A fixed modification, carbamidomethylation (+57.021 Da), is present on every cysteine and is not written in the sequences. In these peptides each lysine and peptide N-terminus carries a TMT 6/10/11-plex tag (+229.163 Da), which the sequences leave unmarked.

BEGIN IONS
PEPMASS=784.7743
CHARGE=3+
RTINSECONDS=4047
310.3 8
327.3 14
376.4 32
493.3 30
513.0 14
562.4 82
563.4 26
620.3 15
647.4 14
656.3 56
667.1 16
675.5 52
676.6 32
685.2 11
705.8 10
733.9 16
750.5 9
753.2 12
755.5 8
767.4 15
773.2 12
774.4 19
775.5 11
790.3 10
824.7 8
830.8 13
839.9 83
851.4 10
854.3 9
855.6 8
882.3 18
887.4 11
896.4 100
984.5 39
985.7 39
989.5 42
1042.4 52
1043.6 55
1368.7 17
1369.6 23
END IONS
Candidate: TYQMTSTPTQPIVIWK
Chance of being right: 0.99
PTMs: only the fixed ones
Formula: C103[13C]8H176N22[15N]2O29S
Theoretical neutral mass: 2351.2965 Da
Error: +1.9 ppm
Intensity explained: 62%
Protein match: Lipolysis-stimulated lipoprotein receptor (LSR, Q86X29)
Protein positions: 112-127
Taxon: Homo sapiens
Precursor neutral mass: 2351.301 Da
Order not fixed by the main ion series: T1-M4, S6-T7, P8-Q10, P11-I12
Identified fragments:
896.4  b14++
839.9  b13++
562.4  y2
656.3  y9++
1042.4  b7
675.5  y3
989.5  b15++
984.5  y6
376.4  y1
563.4  y2 13C
774.4  y4
1368.7  b10
753.2  b4
685.2  b10++
775.5  y4 13C
790.3  b12++
854.3  b5

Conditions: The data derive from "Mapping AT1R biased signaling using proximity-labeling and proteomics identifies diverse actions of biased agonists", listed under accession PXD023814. Organism: Homo sapiens. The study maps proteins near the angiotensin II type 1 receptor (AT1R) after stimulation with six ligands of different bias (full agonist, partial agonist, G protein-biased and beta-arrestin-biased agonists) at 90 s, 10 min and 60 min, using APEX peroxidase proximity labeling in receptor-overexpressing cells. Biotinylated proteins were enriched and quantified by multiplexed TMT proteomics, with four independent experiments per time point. Experimental condition: material: cells (streptavidin-enriched proximity-labeled proteins); genotype: doxycycline-inducible AT1R-APEX overexpression; extract: biotin-streptavidin enrichment; method: TMT multiplexed labeling, Orbitrap. Proteins were cut into peptides with trypsin. Fragmented using CID. Low-resolution MS/MS; allow 0.5 m/z on fragment masses.